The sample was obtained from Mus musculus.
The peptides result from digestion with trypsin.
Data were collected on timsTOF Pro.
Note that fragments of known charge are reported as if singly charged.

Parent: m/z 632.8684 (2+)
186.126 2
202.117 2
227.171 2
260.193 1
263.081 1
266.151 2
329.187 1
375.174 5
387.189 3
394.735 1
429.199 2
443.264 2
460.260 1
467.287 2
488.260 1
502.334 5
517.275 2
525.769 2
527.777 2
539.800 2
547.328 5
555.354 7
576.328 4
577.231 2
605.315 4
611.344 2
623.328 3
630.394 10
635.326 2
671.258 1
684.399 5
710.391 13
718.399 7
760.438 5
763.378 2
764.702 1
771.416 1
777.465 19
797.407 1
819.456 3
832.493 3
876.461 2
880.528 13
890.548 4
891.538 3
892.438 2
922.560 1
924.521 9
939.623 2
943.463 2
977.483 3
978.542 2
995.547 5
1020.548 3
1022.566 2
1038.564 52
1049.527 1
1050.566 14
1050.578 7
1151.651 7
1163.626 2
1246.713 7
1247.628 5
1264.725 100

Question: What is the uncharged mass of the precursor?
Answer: 1263.722 Da, i.e. (m/z − 1.00728) × 2.

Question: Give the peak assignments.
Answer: 227.171 is b2 | 260.193 is y2 | 547.328 is y4 | 555.354 is b4 | 576.328 is y8 2+ | 710.391 is y5 | 819.456 is b6 | 924.521 is y6 | 1020.548 is y7-H2O | 1038.564 is y7 | 1151.651 is y8 | 1264.725 is prec

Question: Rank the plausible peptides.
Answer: LINK(+86.04)YTWIK (prob. 90%)